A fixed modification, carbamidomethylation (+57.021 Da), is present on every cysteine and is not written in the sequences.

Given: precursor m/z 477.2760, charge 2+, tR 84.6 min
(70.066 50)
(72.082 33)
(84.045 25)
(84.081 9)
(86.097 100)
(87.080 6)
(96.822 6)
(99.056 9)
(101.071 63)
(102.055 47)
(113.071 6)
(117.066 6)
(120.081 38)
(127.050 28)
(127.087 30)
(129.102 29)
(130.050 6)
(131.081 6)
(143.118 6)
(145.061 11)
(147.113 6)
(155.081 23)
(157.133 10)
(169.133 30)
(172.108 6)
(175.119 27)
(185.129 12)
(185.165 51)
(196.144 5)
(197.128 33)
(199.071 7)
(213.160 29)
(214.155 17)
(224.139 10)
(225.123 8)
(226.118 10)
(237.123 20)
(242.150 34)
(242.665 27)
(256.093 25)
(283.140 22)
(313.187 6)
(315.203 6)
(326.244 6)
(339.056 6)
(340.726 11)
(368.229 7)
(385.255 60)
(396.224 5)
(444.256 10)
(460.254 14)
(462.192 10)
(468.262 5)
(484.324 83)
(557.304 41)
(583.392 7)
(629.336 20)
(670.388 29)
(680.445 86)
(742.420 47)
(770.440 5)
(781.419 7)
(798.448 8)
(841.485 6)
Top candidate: GSEPVPVIR, fairly high, 95%
Mods: none; Formula: C42H72N12O13; Monoisotopic mass: 952.5342 Da; Error: +3.4 ppm; Intensity explained: 40%; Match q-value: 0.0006; Residues whose order the peaks leave open: G1-S2, P6-I8
Peaks accounted for: 86.097 (Imm-L/I), 680.445 (y(6)), 484.324 (y(4)), 70.066 (Imm-P), 102.055 (Imm-E), 72.082 (Imm-V), 127.050 (b(2)-H2O), 175.119 (y(1)), 242.665 (y(4) 2+), 256.093 (b(3)-H2O), 84.045 (Imm-E-H2O), 340.726 (y(6) 2+), 145.061 (b(2)), 583.392 (y(5)), 117.066 (a(2))
Probable second peptide in the scan: GPQIGDPIR (2+, m/z 476.76): 155.081 (b(2)), 283.140 (b(3)), 385.255 (y(3)), 396.224 (b(4)), 557.304 (y(5)), 670.388 (y(6)), 798.448 (y(7))

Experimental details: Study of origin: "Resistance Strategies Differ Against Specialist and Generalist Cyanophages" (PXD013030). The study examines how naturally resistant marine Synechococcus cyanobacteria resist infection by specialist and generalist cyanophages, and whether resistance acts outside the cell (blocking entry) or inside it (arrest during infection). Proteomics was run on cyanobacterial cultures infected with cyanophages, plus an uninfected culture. Protein cleavage by trypsin. Fragmentation: HCD; instrument: Q Exactive.